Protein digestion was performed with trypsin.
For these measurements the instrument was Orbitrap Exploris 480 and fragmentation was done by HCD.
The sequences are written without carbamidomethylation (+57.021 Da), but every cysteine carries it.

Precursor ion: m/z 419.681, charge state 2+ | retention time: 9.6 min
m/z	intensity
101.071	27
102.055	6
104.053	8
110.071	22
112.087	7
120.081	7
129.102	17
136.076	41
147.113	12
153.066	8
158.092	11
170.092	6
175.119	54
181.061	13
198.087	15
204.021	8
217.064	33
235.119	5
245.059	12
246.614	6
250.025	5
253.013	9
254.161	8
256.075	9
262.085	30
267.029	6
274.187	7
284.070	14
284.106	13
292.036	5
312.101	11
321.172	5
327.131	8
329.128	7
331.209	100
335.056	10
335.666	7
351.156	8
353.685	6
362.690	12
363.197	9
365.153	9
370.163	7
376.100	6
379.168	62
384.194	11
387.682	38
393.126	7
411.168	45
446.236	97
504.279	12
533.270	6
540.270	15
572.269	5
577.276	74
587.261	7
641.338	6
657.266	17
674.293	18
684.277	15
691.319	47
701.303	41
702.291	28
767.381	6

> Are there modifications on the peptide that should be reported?
Yes, it carries oxidation on M1.

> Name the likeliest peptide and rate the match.
1. M(+15.99)NMDGVR [very strong]

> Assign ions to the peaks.
104.053 = imm. M | 112.087 = imm. R-17 | 158.092 = y1-17 | 175.119 = y1 | 198.087 = b2-64 | 245.059 = b2-17 | 262.085 = b2 | 274.187 = y2 | 329.128 = b3-64 | 331.209 = y3 | 376.100 = b3-17 | 387.682 = precursor-64(2+) | 393.126 = b3 | 411.168 = precursor-17(2+) | 446.236 = y4 | 577.276 = y5 | 674.293 = y6-17 | 691.319 = y6